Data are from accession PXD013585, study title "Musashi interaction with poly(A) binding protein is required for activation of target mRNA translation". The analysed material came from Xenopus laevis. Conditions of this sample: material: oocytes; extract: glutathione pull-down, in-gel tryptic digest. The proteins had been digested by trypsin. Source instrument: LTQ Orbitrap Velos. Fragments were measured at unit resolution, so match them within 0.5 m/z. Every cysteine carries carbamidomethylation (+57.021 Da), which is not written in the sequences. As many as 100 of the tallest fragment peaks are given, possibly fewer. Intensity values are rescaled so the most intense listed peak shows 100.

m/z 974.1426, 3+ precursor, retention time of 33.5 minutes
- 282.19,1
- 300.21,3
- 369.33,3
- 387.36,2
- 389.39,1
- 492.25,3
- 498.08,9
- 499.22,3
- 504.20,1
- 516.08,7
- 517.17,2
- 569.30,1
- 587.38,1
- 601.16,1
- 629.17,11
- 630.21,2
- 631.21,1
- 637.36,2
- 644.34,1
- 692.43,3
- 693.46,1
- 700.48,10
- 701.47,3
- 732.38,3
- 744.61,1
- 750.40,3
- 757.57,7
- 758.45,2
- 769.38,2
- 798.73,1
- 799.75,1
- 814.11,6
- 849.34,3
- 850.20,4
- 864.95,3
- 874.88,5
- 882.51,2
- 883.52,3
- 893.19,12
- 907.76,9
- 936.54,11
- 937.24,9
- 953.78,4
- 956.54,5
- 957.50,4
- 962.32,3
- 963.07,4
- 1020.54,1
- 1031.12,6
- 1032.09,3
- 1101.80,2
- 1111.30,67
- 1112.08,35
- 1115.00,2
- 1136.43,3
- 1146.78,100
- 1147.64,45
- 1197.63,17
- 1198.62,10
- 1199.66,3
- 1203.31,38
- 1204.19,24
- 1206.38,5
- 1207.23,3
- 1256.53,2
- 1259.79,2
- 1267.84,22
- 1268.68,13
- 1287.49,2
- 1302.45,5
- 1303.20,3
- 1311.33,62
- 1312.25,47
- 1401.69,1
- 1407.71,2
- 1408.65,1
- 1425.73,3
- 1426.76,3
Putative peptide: (ac)-ASVSELACIYSALILHDDEVSITEDK
P(correct): 99%
Modified residues: acetylation on the N-terminus
Elemental formula: C126H202N30O47S
Theoretical neutral mass: 2919.4059 Da
Matched intensity: 57%
Backbone bonds with an ion: 15 of 25
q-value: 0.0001
Order not fixed by the main ion series: I9-Y10, H16-V20, S21-I22, T23-K26
Annotation: 300.21 [b3], 492.25 [y4], 498.08 [b5-H2O], 499.22 [b5-H2O iso1], 516.08 [b5], 517.17 [b5 iso1], 629.17 [b6], 630.21 [b6 iso1], 692.43 [y6], 693.46 [y6 iso1], 700.48 [b7 or y12^2], 757.57 [y13^2], 814.11 [y14^2], 849.34 [y15^2], 893.19 [y16^2], 907.76 [y24^3], 936.54 [y25^3], 1031.12 [y18^2], 1111.30 [y19^2], 1115.00 [b20^2], 1136.43 [b10], 1146.78 [y20^2], 1203.31 [y21^2], 1267.84 [y22^2], 1287.49 [y11], 1311.33 [y23^2], 1407.71 [b13], 1408.65 [b13 iso1]